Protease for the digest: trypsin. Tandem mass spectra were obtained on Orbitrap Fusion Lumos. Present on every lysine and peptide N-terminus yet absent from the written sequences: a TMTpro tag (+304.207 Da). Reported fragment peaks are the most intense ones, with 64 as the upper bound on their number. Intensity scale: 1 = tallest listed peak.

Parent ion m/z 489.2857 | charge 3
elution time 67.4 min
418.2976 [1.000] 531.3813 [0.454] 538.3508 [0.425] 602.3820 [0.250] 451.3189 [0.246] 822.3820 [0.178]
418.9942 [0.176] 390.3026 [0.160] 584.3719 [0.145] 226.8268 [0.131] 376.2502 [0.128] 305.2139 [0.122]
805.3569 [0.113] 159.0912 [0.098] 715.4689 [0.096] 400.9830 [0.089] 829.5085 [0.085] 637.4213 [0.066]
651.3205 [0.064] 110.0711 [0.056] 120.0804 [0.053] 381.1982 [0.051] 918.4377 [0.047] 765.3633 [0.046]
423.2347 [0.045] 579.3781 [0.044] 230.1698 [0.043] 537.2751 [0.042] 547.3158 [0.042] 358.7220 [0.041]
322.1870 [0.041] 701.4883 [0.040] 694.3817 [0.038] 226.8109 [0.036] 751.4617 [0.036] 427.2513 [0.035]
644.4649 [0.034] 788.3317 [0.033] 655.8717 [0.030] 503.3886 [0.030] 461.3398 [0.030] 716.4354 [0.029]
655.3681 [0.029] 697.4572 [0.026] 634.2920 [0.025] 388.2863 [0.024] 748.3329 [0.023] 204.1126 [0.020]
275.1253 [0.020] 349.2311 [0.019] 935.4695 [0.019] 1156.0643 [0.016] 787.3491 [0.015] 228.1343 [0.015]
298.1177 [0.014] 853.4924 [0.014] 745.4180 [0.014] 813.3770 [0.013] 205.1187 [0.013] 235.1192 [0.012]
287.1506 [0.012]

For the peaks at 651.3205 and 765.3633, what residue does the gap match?
The separation is 114.0428, consistent with asparagine (N) at residue mass 114.0429.

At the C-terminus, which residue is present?
R, arginine.

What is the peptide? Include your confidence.
LIIGNNNTFR (0.99)

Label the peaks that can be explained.
120.0804 immonium F, 305.2139 whole tag, 322.1870 y2, 390.3026 a1, 418.2976 b1, 423.2347 y3, 503.3886 a2, 531.3813 b2, 537.2751 y4, 634.2920 y5-NH3, 644.4649 b3, 651.3205 y5, 701.4883 b4, 748.3329 y6-NH3, 765.3633 y6, 805.3569 y7-NH3, 822.3820 y7, 918.4377 y8-NH3, 935.4695 y8

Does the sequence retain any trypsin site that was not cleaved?
Missed sites: 0.